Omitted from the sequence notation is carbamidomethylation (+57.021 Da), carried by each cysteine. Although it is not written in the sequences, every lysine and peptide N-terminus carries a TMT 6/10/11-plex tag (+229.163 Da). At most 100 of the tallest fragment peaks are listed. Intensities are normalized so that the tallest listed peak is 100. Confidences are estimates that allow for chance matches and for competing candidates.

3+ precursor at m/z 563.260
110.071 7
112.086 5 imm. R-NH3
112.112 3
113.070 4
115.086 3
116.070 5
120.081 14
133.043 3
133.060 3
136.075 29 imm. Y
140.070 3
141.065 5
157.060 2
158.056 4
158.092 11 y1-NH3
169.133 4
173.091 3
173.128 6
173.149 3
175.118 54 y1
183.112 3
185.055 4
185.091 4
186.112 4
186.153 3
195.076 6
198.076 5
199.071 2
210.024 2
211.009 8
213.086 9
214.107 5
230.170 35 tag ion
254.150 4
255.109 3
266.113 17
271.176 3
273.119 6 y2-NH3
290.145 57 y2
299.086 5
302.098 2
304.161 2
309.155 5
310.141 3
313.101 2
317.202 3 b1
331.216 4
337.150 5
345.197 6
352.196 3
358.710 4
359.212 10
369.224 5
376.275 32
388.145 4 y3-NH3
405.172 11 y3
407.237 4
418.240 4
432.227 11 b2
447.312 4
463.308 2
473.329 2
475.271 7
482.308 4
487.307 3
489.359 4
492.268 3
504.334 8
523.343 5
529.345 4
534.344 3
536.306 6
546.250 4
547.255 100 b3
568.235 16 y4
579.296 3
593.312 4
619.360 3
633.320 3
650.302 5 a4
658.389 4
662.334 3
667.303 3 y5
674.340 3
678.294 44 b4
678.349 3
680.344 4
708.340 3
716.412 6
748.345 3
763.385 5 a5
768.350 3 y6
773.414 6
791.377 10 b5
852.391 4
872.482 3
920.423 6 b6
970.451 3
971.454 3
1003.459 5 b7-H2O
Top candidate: SDDMIETVYN[+0.9840]DR, probability 0.99
Modified residues: deamidation on N10; Elemental formula: C67[13C]4H111N16[15N]O28S; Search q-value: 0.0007; Source protein: Rho guanine nucleotide exchange factor 10 (ARHGEF10, O15013)

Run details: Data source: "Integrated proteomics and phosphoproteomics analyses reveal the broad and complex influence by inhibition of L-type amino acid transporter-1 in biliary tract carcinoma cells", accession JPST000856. The sample analysed here came from Homo sapiens. Recorded for this sample: strain: KKU-055; material: biliary tract cancer cells; extract: whole proteome. The peptides result from digestion with trypsin. For these measurements the instrument was Q Exactive.